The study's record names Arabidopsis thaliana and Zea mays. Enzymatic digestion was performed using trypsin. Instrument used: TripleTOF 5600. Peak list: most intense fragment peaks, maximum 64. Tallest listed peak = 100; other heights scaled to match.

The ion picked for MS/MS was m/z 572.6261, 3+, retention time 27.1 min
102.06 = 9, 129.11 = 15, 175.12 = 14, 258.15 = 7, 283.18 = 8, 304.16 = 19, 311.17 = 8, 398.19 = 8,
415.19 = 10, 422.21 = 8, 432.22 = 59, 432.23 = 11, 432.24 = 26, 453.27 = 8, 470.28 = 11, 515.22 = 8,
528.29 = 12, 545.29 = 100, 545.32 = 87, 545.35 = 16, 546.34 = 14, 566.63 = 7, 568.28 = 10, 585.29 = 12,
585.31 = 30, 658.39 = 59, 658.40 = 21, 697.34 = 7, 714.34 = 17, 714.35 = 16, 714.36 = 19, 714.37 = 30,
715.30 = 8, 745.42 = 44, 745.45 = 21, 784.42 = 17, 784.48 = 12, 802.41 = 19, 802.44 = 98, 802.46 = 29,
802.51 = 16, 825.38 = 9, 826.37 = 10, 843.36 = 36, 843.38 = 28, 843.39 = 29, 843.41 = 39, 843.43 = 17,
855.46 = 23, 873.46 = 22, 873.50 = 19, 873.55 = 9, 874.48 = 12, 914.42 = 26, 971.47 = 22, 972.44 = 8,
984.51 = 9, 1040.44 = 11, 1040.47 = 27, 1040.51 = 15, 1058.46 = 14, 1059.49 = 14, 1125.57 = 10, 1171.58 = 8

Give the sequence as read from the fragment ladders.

Precursor neutral mass is 1714.856 Da (m/z 572.6261, charge state 3+).

y series | from C-terminus | start H2O + H+ (19.018):
y1 175.12: +156.10 = R
y2 304.16: +129.04 = E
y3 432.22: +128.06 = Q
y4 545.29: +113.07 = L/I
y5 658.39: +113.10 = L/I
y6 745.42: +87.03 = S
y7 802.44: +57.02 = G
y8 873.46: +71.02 = A
Mass difference, last y ion to MH+: 842.40 = residues not identified by this step

We read the b series from the N-terminus, starting from a proton (1.007):
b ion 470.28: +469.27 = residues not identified by this step
b ion 585.29: +115.01 = D
b ion 714.34: +129.05 = E
b ion 843.38: +129.04 = E
b ion 914.42: +71.04 = A
b ion 1058.46: +144.04 = a gap that could be G + S

Putting the steps together: [469.27 Da]DEEAGSLLQER. This is not a full sequence. I and L are not distinguished.

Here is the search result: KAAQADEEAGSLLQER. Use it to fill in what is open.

KAAQA accounts for the 469.27 gap (calc. 469.265).
Whole peptide: calculated 1714.849 Da, measured 1714.856.

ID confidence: 99%
Peak identities:
545.29: y_4
802.44: y_7
432.22: y_3
658.39: y_5
745.42: y_6
843.38: b_8
1040.47: b_11-H2O
914.42: b_9
855.46: y_8-H2O
873.46: y_8
971.47: b_10
304.16: y_2
714.34: b_7
784.42: y_7-H2O
175.12: y_1
1058.46: b_11
528.29: y_4-NH3
585.29: b_6
470.28: b_5
568.28: b_6-NH3
415.19: y_3-NH3
826.37: b_8-NH3
825.38: b_8-H2O
984.51: y_9-H2O
1171.58: b_12
566.63: precursor-H2O³⁺
697.34: b_7-NH3